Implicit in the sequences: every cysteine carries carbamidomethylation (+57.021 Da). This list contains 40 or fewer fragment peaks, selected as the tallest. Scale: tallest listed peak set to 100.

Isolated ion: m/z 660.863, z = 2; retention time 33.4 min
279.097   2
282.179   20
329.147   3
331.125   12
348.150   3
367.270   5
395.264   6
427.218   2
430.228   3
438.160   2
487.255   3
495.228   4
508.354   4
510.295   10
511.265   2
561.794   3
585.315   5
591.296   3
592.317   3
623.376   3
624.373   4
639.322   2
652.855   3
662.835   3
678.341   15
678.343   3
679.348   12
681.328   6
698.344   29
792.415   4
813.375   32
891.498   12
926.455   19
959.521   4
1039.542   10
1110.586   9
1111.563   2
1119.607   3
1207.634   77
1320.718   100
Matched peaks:
282.179 b3
367.270 a4
395.264 b4
430.228 y4
487.255 y5
508.354 b5
510.295 internal PAIID
511.265 y10-18(2+)
623.376 b6
681.328 y7-17
698.344 y7
813.375 y8
891.498 b9
926.455 y9
1039.542 y10
1110.586 y11
1207.634 y12
1320.718 p
Peptide candidates:
1) IPAIIDPNGPEGK, confident
Calculated monoisotopic mass: 1319.7085 Da; Backbone bonds with an ion: 8 of 12; Taxon: Caulobacter vibrioides; Observed mass: 1319.711 Da

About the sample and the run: This sample is of Caulobacter vibrioides NA1000 origin. Sample details: strain: NA1000; medium: PYE. Protein cleavage by trypsin. These spectra were measured on timsTOF Pro.